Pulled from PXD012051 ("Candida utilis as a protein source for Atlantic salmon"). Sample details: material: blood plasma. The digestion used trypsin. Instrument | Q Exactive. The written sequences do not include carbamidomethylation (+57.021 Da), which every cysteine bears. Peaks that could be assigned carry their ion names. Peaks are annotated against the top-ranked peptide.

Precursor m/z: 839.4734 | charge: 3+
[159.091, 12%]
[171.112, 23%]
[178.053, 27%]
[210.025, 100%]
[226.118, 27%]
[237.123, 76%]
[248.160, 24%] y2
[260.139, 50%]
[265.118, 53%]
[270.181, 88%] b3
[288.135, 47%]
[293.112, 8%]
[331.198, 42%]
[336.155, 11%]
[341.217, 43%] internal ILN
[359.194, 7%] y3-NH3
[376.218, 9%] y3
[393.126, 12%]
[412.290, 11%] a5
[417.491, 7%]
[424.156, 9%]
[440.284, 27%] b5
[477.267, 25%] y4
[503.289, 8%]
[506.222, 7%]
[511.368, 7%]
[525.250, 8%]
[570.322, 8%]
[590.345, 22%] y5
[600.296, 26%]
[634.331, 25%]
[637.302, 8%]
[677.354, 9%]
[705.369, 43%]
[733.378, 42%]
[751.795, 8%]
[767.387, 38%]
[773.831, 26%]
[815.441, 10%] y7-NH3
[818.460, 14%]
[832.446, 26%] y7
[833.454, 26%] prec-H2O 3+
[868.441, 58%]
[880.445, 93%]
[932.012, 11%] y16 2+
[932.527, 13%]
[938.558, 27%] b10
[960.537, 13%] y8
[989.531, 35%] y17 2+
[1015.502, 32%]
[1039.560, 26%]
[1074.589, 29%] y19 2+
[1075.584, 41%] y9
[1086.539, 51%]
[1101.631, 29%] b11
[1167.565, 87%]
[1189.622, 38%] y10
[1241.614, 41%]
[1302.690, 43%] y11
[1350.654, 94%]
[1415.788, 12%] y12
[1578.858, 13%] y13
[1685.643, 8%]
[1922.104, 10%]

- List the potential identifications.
  * VGLVAVDKGVYILNDKNQLTQTK - 99%